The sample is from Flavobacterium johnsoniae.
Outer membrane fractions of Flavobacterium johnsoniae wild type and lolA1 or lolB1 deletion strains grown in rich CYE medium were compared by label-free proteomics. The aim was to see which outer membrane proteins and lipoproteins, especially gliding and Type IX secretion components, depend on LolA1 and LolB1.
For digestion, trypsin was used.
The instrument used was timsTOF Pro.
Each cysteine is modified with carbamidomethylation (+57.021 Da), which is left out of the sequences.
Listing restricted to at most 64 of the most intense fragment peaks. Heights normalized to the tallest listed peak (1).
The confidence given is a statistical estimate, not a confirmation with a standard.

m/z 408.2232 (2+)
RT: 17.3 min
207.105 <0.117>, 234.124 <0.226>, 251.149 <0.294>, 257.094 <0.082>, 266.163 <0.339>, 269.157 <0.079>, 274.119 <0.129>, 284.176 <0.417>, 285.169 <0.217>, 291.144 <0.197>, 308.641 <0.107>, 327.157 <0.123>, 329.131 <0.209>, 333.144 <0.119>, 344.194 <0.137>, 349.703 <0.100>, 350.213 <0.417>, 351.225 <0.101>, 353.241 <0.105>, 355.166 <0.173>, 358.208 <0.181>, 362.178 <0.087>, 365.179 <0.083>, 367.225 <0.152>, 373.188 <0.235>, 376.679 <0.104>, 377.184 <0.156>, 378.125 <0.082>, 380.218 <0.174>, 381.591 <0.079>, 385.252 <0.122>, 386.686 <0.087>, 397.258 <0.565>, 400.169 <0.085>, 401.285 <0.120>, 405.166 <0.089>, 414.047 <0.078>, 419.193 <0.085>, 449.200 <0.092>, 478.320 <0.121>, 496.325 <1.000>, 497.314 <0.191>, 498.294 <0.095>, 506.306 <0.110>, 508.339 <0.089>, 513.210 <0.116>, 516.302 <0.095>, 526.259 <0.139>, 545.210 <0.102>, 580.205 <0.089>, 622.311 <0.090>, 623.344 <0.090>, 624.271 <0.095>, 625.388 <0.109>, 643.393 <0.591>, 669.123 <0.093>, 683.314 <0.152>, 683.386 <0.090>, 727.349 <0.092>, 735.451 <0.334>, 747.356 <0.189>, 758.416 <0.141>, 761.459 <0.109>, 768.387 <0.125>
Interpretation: GDFVIHK (99%)
Molecular formula: C38H58N10O10 | Monoisotopic mass: 814.4337 Da | Explained intensity: 29% | Protein match: Phospholipid/glycerol acyltransferase domain-containing protein (SAMN05444388_101869, A0A1M5HHW2) | Residues the ladder does not order: H6-K7
Matched peaks: 266.163 = y2-H2O; 284.176 = y2; 397.258 = y3; 419.193 = b4; 496.325 = y4; 643.393 = y5; 758.416 = y6